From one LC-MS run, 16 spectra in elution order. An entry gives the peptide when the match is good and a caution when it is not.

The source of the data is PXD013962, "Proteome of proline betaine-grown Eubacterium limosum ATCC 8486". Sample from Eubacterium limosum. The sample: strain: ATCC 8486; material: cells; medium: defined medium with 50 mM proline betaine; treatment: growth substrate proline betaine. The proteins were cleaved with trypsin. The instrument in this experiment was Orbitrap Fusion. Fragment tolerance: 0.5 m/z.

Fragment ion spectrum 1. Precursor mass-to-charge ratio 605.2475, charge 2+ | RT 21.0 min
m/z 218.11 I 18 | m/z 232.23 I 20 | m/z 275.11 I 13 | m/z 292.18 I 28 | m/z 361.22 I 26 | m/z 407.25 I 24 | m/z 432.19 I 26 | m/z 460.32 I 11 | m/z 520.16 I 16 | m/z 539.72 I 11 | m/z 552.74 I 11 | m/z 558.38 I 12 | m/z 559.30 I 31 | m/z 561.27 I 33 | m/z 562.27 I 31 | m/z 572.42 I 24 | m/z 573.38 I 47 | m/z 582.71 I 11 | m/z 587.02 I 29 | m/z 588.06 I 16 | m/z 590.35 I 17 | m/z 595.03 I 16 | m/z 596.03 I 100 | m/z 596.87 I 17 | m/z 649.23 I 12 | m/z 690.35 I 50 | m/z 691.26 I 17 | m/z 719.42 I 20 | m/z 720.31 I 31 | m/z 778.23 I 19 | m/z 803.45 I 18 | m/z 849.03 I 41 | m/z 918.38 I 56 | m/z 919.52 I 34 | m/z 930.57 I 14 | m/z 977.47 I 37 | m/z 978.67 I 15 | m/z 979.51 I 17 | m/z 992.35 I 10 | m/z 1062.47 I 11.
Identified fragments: p-H2O²⁺ 596.03, y8 918.38, y6 690.35, y8 M+1 919.52, y5 561.27, b2 292.18, y3 361.22, y4 432.19, b3 407.25, y2 232.23, b6 778.23, y7 803.45, y6 M+1 691.26, b4 520.16, b5 649.23, y9²⁺ 539.72
Putative IDs: {"MC[Carbamidomethyl]DLEEAQ[Deamidated]GR": "98%"}
Modifications: carbamidomethylation on C2 and deamidation on Q8 | Calculated monoisotopic mass: 1208.4802 Da | Measured neutral mass: 1208.480 Da

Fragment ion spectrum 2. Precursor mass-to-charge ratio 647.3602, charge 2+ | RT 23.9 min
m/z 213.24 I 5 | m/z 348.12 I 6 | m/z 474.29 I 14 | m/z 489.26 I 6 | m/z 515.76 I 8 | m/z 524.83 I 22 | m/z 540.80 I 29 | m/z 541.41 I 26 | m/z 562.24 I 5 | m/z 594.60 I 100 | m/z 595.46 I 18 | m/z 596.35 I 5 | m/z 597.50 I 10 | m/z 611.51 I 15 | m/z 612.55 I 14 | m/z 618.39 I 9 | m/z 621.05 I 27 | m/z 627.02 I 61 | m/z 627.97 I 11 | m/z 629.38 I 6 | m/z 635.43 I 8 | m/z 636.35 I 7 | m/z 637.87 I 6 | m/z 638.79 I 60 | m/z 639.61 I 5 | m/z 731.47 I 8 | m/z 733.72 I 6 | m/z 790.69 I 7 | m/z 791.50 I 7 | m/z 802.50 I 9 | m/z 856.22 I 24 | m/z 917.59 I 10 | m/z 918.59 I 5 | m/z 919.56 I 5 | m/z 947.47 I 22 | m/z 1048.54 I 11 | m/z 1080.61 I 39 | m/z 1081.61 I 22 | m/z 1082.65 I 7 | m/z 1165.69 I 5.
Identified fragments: p-NH3²⁺ 638.79, y9 1080.61, y9²⁺ 540.80, y9 M+1 1081.61, b4-NH3 474.29, y8 917.59, y10²⁺ 597.50, y7 802.50, y5 618.39, y6 731.47, a3 348.12, p-H2O²⁺ 637.87, y4 489.26, b2 213.24, b5 562.24, b8 919.56, y8 M+1 918.59
Putative IDs: {"VIYDAIEDVKK isolated at M+1": "99%"}
Modifications: none | Calculated monoisotopic mass: 1291.7024 Da | From protein: Translation initiation factor IF-2 (infB, A0ABT5UM31) | Measured neutral mass: 1292.706 Da (M+1 peak)

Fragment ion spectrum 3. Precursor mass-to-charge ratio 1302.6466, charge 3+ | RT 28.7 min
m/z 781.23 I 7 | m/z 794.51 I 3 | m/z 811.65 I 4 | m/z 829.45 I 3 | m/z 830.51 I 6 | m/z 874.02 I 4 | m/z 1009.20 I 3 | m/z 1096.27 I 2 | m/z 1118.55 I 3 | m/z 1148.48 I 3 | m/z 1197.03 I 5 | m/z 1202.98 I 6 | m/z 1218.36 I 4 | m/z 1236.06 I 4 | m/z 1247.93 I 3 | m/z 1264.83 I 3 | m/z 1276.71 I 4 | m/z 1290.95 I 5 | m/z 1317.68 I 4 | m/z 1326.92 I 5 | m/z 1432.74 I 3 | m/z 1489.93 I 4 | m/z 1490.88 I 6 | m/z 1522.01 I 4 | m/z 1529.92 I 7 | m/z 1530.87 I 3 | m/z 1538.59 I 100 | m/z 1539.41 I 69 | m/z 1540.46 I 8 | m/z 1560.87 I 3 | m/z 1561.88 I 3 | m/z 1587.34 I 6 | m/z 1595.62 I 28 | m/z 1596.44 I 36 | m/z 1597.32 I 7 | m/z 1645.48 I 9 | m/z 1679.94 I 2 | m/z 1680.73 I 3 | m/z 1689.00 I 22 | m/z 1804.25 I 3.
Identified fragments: y31²⁺ 1538.59, y32²⁺ 1595.62, y34²⁺ 1689.00, y33²⁺ 1645.48, y16²⁺ 830.51, y27²⁺ 1326.92, y17²⁺ 874.02, y12 1317.68, b8 829.45, y25²⁺ 1247.93, y15 1560.87, y20²⁺ 1009.20, y15 M+1 1561.88, y13 1432.74, y22²⁺ 1096.27
Putative IDs: {"LSVTQSVNPPTEASTN[Deamidated]SSSGNVSVAGDSLSGQYTVHVVK isolated at M+1": "40%", "LSVTQSVNPPTEASTNSSSGN[Deamidated]VSVAGDSLSGQYTVHVVK isolated at M+1": "30%", "LSVTQSVNPPTEASTNSSSGNVSVAGDSLSGQYTVHVVK isolated at M+2": "15%"}
The 1 Da shift has two readings: isotope or deamidation.
Measured neutral mass: 3904.918 Da (M+1 peak)

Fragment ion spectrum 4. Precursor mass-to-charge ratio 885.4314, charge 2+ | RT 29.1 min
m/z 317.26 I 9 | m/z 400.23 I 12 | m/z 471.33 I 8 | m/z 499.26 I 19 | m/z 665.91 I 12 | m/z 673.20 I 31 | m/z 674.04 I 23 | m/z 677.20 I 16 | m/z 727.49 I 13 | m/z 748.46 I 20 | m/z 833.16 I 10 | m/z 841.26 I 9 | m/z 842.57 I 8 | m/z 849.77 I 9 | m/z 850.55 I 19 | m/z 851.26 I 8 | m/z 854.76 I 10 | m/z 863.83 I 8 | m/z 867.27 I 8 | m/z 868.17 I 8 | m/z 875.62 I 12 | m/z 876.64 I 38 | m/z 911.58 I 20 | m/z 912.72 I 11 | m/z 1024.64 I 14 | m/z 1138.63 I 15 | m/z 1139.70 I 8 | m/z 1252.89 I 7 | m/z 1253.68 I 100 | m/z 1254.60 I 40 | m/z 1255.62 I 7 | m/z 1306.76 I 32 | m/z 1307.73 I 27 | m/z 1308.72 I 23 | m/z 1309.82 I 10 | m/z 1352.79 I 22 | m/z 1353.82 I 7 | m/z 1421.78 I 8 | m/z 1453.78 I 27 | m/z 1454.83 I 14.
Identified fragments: y12 1253.68, y12 M+1 1254.60, p-H2O²⁺ 876.64, y14 1453.78, y13 1352.79, y8 748.46, y9 911.58, b5-H2O 499.26, y11 1138.63, y10 1024.64, y14 M+1 1454.83, y14²⁺ 727.49, b4-H2O 400.23, y9 M+1 912.72, b3 317.26, y11 M+1 1139.70, b14 1421.78, y13 M+1 1353.82
Putative IDs: {"C[Carbamidomethyl]GVTVN[Deamidated]NLYATGGIAMK": "70%", "C[Carbamidomethyl]GVTVNN[Deamidated]LYATGGIAMK": "30%"}
The peaks do not settle the modification site.
From protein: Ribulokinase (araB, A0AAC9QUT7) | Measured neutral mass: 1768.848 Da

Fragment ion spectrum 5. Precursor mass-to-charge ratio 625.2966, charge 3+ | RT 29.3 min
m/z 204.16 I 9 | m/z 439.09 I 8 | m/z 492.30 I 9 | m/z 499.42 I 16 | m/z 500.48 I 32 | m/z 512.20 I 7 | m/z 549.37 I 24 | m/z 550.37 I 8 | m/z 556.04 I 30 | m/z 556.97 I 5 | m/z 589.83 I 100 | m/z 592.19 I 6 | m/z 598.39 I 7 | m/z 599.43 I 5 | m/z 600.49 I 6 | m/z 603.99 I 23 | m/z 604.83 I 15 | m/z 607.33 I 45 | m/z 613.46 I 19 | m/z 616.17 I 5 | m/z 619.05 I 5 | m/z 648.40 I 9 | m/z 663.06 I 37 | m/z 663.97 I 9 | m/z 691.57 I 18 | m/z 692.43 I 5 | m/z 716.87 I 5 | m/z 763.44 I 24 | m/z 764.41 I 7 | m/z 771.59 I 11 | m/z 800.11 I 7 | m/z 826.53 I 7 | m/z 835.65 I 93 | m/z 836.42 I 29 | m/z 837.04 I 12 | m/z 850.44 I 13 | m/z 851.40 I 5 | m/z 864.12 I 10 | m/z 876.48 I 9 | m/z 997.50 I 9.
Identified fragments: b17²⁺ 835.65, b6 607.33, b13²⁺ 663.06, b11²⁺ 556.04, y8 763.44, y6 549.37, b12²⁺ 613.46, b14²⁺ 691.57, b10²⁺ 499.42, b9 850.44, b15²⁺ 771.59, b18²⁺ 864.12, y7 648.40, b10 997.50, y2 204.16, y9 876.48, y5 492.30, y6 M+1 550.37, b17-H2O²⁺ 826.53, y10²⁺ 512.20, y8 M+1 764.41, b16²⁺ 800.11, b9 M+1 851.40, p-H2O³⁺ 619.05
Putative IDs: {"HGMLPADGAFLDVGC[Carbamidomethyl]GAGK isolated at M+1": "99%"}
Modifications: carbamidomethylation on C15 | Calculated monoisotopic mass: 1871.8658 Da | Measured neutral mass: 1872.868 Da (M+1 peak)

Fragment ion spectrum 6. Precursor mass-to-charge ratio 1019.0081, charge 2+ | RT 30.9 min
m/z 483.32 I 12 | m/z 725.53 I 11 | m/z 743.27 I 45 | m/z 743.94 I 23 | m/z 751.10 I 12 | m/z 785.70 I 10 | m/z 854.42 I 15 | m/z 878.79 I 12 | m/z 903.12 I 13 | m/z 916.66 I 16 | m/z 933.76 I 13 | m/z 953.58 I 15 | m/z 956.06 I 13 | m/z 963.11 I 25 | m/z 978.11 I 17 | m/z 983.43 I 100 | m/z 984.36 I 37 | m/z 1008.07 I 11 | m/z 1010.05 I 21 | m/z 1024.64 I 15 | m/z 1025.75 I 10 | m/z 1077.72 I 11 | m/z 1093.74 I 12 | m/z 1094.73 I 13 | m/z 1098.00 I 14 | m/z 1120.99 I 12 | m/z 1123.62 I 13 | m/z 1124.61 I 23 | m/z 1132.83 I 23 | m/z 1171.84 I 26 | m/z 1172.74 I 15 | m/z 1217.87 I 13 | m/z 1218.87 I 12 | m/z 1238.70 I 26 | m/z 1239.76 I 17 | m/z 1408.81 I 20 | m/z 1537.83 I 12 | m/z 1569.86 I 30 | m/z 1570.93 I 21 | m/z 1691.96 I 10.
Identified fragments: y11 1238.70, y13 1408.81, y11 M+1 1239.76, y7 854.42, y9 1024.64, y8 953.58, y17²⁺ 933.76, y10 1123.62, y4 483.32, y14 1537.83, y6 725.53, y9 M+1 1025.75
Putative IDs: {"VANVDEGIDVAVELEHGNR isolated at M+1": "99%"}
Modifications: none | Calculated monoisotopic mass: 2034.9970 Da | Measured neutral mass: 2036.002 Da (M+1 peak)

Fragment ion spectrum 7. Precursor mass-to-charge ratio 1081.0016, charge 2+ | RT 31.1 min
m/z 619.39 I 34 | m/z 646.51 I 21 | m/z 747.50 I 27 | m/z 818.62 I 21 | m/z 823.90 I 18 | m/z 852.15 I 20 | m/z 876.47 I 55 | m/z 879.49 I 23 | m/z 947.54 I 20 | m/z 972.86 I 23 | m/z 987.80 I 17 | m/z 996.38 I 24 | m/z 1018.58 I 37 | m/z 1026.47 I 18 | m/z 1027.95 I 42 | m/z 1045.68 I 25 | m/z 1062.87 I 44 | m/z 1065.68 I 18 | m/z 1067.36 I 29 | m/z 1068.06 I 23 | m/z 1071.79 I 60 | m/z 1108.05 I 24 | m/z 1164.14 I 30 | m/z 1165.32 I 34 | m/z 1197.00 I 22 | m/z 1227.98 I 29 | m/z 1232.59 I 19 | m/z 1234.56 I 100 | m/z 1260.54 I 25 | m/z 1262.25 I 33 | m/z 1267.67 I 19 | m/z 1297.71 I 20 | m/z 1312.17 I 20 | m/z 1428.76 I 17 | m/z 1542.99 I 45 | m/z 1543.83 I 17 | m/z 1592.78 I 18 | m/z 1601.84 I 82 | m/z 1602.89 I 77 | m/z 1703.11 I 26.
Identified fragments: y15 1601.84, y15 M+1 1602.89, p-H2O²⁺ 1071.79, y8 876.47, y10 1018.58, y7 747.50, y6 646.51, y16²⁺ 852.15, y9 947.54, b12-NH3 1267.67
Putative IDs: {"QSEITPEDLEAAETEVGEGR isolated at M+1": "90%"}
Modifications: none | Calculated monoisotopic mass: 2158.9866 Da | From protein: UvrD-like helicase C-terminal domain-containing protein (B2M23_11850, A0AAC9QV13) | Measured neutral mass: 2159.989 Da (M+1 peak)

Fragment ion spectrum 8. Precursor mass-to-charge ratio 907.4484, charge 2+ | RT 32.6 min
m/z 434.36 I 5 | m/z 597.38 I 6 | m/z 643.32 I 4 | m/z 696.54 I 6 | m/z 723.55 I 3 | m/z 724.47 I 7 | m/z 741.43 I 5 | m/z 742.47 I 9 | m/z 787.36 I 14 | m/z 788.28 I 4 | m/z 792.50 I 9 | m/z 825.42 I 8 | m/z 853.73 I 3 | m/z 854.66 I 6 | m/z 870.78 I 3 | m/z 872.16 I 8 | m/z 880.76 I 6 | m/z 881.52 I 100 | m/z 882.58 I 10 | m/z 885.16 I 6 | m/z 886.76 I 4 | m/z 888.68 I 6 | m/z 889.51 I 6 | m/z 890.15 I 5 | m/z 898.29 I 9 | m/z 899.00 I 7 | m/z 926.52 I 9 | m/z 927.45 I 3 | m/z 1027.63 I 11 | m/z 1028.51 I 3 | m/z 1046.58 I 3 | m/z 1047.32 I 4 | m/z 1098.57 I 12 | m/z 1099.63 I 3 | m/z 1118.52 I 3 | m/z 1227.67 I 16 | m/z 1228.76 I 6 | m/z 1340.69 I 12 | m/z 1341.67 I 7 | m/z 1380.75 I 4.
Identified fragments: y11 1227.67, b8 787.36, y10 1098.57, y12 1340.69, y9 1027.63, y8 926.52, p-H2O²⁺ 898.29, y15²⁺ 792.50, y7 825.42, y12 M+1 1341.67, y11 M+1 1228.76, y5 597.38, y6 696.54, y4 434.36, b8 M+1 788.28, b13 1380.75, y9 M+1 1028.51, b11 1118.52, y8 M+1 927.45, y10 M+1 1099.63
Putative IDs: {"VMSGVLEATTEVYN[Deamidated]ATK": "95%"}
Modifications: deamidation on N14 | Calculated monoisotopic mass: 1812.8815 Da | Measured neutral mass: 1812.882 Da

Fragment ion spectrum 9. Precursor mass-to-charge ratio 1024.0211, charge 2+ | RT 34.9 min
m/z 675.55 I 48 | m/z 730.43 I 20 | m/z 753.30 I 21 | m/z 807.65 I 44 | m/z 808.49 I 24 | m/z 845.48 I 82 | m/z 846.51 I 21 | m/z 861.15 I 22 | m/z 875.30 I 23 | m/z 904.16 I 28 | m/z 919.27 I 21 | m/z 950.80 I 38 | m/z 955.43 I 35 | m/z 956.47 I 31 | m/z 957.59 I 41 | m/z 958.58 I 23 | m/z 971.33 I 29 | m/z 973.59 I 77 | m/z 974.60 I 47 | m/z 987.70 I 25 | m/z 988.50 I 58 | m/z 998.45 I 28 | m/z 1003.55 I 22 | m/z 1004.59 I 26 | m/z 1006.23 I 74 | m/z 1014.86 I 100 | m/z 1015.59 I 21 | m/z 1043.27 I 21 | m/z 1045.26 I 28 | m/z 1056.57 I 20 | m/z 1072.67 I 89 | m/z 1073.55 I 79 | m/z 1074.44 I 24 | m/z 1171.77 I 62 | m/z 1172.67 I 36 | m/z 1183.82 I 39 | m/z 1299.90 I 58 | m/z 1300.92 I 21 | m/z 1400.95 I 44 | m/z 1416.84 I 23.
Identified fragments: p-H2O²⁺ 1014.86, y10 1072.67, y8 845.48, y9 973.59, y11 1171.77, y13 1299.90, y6 675.55, y9 M+1 974.60, y14 1400.95, y11 M+1 1172.67, b9 875.30, y8 M+1 846.51, y13 M+1 1300.92, b7-NH3 730.43, b11-NH3 1056.57
Putative IDs: {"MDVDNATGAVVQGINMGLIK isolated at M+1": "90%"}
Modifications: none | Calculated monoisotopic mass: 2045.0285 Da | From protein: Stage 0 sporulation protein A homolog (B2M23_09620, A0AAC9QU50) | Measured neutral mass: 2046.028 Da (M+1 peak)

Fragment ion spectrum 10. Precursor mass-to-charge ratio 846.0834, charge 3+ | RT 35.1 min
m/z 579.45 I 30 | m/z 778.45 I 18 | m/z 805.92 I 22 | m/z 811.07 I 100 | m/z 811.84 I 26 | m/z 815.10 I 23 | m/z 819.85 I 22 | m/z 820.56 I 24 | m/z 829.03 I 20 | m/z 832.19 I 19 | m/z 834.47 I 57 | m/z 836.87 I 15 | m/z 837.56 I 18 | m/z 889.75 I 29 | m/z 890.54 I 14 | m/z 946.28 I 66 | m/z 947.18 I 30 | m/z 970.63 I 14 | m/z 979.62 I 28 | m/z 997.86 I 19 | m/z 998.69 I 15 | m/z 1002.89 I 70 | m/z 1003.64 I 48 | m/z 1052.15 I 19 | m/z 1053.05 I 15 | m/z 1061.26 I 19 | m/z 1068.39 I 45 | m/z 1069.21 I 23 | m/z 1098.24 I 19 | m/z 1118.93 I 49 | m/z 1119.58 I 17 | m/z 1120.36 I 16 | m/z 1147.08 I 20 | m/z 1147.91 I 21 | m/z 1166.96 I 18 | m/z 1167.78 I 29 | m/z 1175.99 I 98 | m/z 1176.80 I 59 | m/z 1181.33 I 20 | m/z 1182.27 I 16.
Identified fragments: y20²⁺ 1175.99, y17²⁺ 1002.89, y16²⁺ 946.28, y19²⁺ 1118.93, y18²⁺ 1068.39, y4 579.45, y15²⁺ 889.75, y6 820.56, b15²⁺ 815.10, b15-H2O²⁺ 805.92, b21²⁺ 1181.33, y14²⁺ 832.19
Putative IDs: {"NANTMIIDEGDHFGLSQLYQLR isolated at M+1": "85%", "NAN[Deamidated]TMIIDEGDHFGLSQLYQLR": "10%"}
The 1 Da shift has two readings: isotope or deamidation.
Modifications: none | Calculated monoisotopic mass: 2534.2224 Da | From protein: Transcription-repair-coupling factor (mfd, A0ABT5UUY4) | Measured neutral mass: 2535.228 Da (M+1 peak)

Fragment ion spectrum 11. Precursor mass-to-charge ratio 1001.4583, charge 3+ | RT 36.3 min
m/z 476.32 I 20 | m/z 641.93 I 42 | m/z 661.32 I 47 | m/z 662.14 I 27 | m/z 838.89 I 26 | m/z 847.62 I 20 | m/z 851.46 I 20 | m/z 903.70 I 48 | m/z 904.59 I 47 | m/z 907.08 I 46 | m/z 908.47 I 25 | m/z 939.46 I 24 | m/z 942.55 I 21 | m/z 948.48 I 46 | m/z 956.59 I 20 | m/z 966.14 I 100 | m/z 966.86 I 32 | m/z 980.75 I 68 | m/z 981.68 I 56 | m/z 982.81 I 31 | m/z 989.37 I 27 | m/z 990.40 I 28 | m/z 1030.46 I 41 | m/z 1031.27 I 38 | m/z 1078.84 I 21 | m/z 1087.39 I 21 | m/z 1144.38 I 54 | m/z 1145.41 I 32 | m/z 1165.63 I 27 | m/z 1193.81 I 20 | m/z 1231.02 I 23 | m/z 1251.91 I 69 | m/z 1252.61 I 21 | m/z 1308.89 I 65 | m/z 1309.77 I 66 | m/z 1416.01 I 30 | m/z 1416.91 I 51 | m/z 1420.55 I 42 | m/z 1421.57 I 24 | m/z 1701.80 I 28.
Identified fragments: y15²⁺ 980.75, y21²⁺ 1308.89, y18²⁺ 1144.38, y10²⁺ 661.32, y14²⁺ 907.08, y11 1420.55, y16²⁺ 1030.46, y23²⁺ 1416.01, y11 M+1 1421.57, b9 942.55, y19²⁺ 1193.81
Putative IDs: {"GIDVDDVDIVFNYDVPDNEEYYVHR isolated at M+2": "60%", "GIDVDDVDIVFN[Deamidated]YDVPDNEEYYVHR isolated at M+1": "20%", "GIDVDDVDIVFNYDVPDN[Deamidated]EEYYVHR isolated at M+1": "5%"}
The 1 Da shift has two readings: isotope or deamidation.
Measured neutral mass: 3001.353 Da (M+2 peak)

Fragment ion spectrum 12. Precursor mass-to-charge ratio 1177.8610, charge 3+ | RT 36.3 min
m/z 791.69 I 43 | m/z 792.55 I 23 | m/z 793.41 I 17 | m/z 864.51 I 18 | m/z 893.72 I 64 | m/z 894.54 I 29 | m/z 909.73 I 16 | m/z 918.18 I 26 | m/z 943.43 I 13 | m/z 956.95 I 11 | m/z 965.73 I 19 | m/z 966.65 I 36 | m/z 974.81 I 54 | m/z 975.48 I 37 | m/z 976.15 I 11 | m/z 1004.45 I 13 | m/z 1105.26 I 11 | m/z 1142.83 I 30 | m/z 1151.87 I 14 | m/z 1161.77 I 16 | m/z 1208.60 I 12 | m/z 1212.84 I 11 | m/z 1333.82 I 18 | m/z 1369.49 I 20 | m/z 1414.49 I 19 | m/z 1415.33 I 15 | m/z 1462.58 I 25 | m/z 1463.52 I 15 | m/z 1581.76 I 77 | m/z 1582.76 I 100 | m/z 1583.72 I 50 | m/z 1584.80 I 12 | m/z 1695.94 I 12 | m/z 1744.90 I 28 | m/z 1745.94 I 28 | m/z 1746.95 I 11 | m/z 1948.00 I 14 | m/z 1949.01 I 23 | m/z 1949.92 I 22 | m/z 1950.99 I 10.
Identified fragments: y14 1581.76, b17²⁺ 974.81, y14²⁺ 791.69, b13 1462.58, b17 1949.01, b17 M+1 1949.92, b24²⁺ 1369.49, y8 864.51, b23²⁺ 1333.82, b16-H2O²⁺ 909.73, b20²⁺ 1161.77, b13 M+1 1463.52, y11 1208.60, b19²⁺ 1105.26
Putative IDs: {"EWTMAHN[Deamidated]GNIYSGMELLPYLDTQAGETDSER isolated at M+2": "50%", "EWTMAHNGN[Deamidated]IYSGMELLPYLDTQAGETDSER isolated at M+2": "10%"}
Measured neutral mass: 3530.561 Da (M+2 peak)

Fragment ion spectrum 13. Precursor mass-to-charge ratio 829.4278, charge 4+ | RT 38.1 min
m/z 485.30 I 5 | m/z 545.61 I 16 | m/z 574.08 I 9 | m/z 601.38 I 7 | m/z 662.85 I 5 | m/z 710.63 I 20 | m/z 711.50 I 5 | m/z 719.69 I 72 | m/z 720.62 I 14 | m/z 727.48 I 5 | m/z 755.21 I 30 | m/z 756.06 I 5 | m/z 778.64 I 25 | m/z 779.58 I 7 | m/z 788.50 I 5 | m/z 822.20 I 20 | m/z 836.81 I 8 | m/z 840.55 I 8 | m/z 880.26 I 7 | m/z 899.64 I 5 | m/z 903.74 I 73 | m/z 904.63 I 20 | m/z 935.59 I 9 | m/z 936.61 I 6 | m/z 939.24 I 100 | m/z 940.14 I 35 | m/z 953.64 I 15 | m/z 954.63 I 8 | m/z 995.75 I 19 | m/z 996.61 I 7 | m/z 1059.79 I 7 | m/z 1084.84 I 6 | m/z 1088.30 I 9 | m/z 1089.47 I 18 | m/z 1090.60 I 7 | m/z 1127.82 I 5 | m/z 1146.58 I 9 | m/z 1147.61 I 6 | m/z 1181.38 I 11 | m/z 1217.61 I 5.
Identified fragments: y17²⁺ 939.24, y16²⁺ 903.74, b14²⁺ 719.69, b15²⁺ 755.21, y14²⁺ 778.64, y15²⁺ 822.20, y18²⁺ 995.75, y9 1089.47, y9²⁺ 545.61, b9 953.64, y22²⁺ 1181.38, y10²⁺ 574.08, y10 1146.58, b9-H2O 935.59, y20²⁺ 1088.30, b8 840.55, b9 M+1 954.63, y9 M+1 1090.60, b17²⁺ 880.26, y5 601.38, y19²⁺ 1059.79, y10 M+1 1147.61, b21²⁺ 1084.84, b7 727.48, y11 1217.61
Putative IDs: {"QAIIDSVLLGEGQLAYSPLQAGPYNNPDIEK isolated at M+1": "70%", "QAIIDSVLLGEGQLAYSPLQAGPYN[Deamidated]NPDIEK": "5%", "QAIIDSVLLGEGQLAYSPLQAGPYNN[Deamidated]PDIEK": "5%"}
The 1 Da shift has two readings: isotope or deamidation.
Measured neutral mass: 3313.682 Da (M+1 peak)

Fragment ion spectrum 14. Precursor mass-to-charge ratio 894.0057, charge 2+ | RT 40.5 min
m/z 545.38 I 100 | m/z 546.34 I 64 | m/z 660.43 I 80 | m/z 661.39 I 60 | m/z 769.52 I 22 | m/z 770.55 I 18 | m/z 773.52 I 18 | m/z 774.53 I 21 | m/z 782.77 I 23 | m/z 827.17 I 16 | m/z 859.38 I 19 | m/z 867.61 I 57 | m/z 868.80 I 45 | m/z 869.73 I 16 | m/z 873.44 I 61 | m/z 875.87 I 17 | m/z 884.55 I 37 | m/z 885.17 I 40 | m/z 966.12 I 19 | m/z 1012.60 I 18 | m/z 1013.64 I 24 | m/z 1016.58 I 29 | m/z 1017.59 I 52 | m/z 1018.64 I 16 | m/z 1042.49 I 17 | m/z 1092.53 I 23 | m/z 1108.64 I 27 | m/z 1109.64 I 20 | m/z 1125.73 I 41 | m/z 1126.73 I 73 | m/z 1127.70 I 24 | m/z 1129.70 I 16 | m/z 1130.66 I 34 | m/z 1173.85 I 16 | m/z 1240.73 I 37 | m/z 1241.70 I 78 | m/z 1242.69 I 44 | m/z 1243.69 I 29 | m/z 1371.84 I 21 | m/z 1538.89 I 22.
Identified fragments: y5 545.38, y6 660.43, b11 1241.70, b10 1126.73, y9 1017.59, b11 M+1 1242.69, y10 1130.66, y11 1243.69, b10-H2O 1108.64, b10 M+1 1127.70, b9 1013.64, b7 769.52, b14 1538.89, y12 1371.84, y7 773.52, y9 M+1 1018.64
Putative IDs: {"STIIQLIN[Deamidated]EIDPSLTK isolated at M+1": "40%", "STIIQLINEIDPSLTK isolated at M+2": "40%", "STIIQ[Deamidated]LINEIDPSLTK isolated at M+1": "5%"}
The 1 Da shift has two readings: isotope or deamidation.
Measured neutral mass: 1785.997 Da (M+1 peak)

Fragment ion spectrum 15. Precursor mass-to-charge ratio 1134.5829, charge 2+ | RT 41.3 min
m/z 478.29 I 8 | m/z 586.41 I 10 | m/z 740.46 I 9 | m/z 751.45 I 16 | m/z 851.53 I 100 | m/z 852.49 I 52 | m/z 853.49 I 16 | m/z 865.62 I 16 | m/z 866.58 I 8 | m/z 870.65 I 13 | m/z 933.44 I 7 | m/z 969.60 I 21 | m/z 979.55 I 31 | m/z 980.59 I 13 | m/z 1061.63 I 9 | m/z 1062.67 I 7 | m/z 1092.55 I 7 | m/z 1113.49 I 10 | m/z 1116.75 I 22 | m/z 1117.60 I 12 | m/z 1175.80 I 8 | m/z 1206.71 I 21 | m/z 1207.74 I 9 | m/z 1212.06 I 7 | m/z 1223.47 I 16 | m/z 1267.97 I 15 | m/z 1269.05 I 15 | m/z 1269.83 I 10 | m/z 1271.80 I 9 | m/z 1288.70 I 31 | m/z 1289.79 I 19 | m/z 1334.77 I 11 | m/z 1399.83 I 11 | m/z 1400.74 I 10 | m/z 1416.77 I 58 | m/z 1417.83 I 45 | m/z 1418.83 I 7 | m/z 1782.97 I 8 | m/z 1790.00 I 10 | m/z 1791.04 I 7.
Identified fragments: y7 851.53, b12 1416.77, y7 M+1 852.49, b12 M+1 1417.83, b11 1288.70, y8 979.55, y10 1206.71, b11 M+1 1289.79, y8 M+1 980.59, y11 1334.77, b12-NH3 1399.83, b15 1790.00, b12-NH3 M+1 1400.74, y10 M+1 1207.74, b9 1061.63, b11-NH3 1271.80, y4 478.29, b9 M+1 1062.67, b8 933.44, y9 1092.55, b15 M+1 1791.04
Putative IDs: {"LLFADMELQNLQPYLTAMR isolated at M+1": "90%"}
Modifications: none | Calculated monoisotopic mass: 2266.1490 Da | Measured neutral mass: 2267.151 Da (M+1 peak)

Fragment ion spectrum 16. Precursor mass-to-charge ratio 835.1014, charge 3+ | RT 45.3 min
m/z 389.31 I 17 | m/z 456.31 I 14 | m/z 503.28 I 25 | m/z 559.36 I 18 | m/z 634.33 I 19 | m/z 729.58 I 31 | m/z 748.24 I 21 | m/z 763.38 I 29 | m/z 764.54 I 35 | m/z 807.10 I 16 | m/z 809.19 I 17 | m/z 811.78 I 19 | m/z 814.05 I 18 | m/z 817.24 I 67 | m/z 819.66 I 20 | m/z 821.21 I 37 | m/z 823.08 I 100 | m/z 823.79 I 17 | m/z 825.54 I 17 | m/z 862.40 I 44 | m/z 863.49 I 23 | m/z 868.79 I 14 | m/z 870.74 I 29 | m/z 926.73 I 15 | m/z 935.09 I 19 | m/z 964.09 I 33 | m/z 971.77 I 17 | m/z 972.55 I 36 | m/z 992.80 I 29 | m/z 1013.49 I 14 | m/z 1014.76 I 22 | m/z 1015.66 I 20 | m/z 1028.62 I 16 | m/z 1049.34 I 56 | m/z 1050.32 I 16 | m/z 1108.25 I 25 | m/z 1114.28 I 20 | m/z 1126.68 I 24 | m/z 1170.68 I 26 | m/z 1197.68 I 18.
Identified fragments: y7 862.40, b16²⁺ 821.21, b15²⁺ 764.54, b17²⁺ 870.74, y6 763.38, y4 503.28, b21²⁺ 1108.25, b10 1126.68, y7 M+1 863.49, y5 634.33, b18²⁺ 935.09, b11 1197.68, y3 389.31, y19-H2O²⁺ 1028.62, b9 1013.49
Putative IDs: {"ELADLTEQLLASGADIVEMNTLR isolated at M+1": "90%"}
Modifications: none | Calculated monoisotopic mass: 2501.2683 Da | Measured neutral mass: 2502.282 Da (M+1 peak)